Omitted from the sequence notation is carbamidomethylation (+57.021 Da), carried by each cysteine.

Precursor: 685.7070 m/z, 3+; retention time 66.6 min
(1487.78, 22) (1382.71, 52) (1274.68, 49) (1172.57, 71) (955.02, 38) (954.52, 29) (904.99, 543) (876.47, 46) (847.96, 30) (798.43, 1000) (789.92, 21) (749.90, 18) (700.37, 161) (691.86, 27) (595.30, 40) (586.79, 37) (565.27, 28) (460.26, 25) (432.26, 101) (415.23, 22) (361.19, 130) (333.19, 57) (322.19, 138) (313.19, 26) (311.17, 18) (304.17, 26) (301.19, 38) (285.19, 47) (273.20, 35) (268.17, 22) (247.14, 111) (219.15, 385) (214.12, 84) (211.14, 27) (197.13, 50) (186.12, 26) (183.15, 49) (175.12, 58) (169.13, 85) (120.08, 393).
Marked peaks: 175.12 = y1; 322.19 = y2; 565.27 = y4; 595.30 = y9++; 700.37 = y11++; 749.90 = y12++; 798.43 = y13++; 847.96 = y14++; 876.47 = y15++; 904.99 = y16++; 954.52 = y17++; 247.14 = b2; 304.17 = b3; 361.19 = b4; 460.26 = b5; 1172.57 = y9-NH3; 586.79 = y9-NH3++; 1382.71 = y11-NH3; 691.86 = y11-NH3++; 789.92 = y13-NH3++; 219.15 = a2; 333.19 = a4; 432.26 = a5; 169.13 = internal VP-CO; 183.15 = internal PI-CO; 197.13 = internal VP; 211.14 = internal PI; 214.12 = internal VGG; 311.17 = internal GGVP; 313.19 = internal VGGV; 120.08 = Imm-F; 955.02 = y17++ 13C
Proposed peptide: FVGGVPVPIPLREENEFR, 99%
Molecular formula: C95H147N25O26
Intensity explained: 94%
Backbone bonds with an ion: 11 of 17
Protein: Aminotransferase (GQ588_08620, A0A857DH78)
Location: 135-152
Observed mass: 2054.099 Da

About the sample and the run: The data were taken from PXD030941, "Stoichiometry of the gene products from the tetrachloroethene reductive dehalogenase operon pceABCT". Organism of origin: Dehalobacter restrictus. Cleaved with trypsin. Run on Orbitrap Exploris 480, fragmented with HCD.